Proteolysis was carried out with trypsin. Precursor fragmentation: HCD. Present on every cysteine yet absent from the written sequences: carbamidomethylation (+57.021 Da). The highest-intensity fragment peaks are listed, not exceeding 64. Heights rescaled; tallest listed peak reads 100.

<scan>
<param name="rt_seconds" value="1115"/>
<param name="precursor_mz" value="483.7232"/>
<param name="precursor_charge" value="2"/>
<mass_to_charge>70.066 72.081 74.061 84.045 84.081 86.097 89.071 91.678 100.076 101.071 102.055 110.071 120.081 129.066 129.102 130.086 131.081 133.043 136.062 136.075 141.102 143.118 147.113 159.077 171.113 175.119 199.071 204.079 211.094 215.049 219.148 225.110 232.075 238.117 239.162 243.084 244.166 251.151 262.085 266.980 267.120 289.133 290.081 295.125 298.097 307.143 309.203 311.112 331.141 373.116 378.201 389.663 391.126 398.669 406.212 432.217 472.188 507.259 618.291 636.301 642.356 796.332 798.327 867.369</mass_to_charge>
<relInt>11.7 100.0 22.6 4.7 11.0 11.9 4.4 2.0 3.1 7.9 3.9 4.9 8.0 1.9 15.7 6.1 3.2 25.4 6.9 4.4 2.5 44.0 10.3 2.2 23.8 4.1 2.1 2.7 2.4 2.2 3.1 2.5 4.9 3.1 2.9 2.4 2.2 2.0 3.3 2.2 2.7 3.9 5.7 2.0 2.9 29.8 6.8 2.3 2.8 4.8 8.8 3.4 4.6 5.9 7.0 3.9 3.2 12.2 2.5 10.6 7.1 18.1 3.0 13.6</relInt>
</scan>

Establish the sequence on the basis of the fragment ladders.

The precursor is at m/z 483.7232, its charge is 2+, and its neutral mass is 965.432 Da.

Reading from the C-terminal end, the y series starts at water plus a proton (19.018):
y1 147.113: +128.095 = K
y2 307.143: +160.030 = C(+57.02)
y3 406.212: +99.069 = V
y4 507.259: +101.047 = T
y5 636.301: +129.042 = E
y6 796.332: +160.031 = C(+57.02)
y7 867.369: +71.037 = A
How far from the last y ion to MH+? 99.07 = V

b-ion ladder, read starting at the N-terminus, from a single proton (1.007):
b2 171.113: +170.106 = a gap consistent with A + V, or G + L/I
b3 331.141: +160.028 = C(+57.02)

The matching peptide is VACETVCK; 965.431 Da is its calculated mass.

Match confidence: 99%
Fragment matches: 147.113: y(1) | 307.143: y(2) | 406.212: y(3) | 507.259: y(4) | 636.301: y(5) | 796.332: y(6) | 398.669: y(6)^2 | 867.369: y(7) | 171.113: b(2) | 331.141: b(3) | 129.102: y(1)-H2O | 130.086: y(1)-NH3 | 289.133: y(2)-H2O | 618.291: y(5)-H2O | 389.663: y(6)-H2O^2 | 143.118: a(2) | 204.079: internal AC-CO | 232.075: internal AC | 262.085: internal CE-CO | 290.081: internal CE | 373.116: internal CET-H2O | 391.126: internal CET | 72.081: imm(V) | 74.061: imm(T) | 84.045: imm(E-H2O) | 84.081: imm(K-NH3) | 102.055: imm(E) | 133.043: imm(C(cam))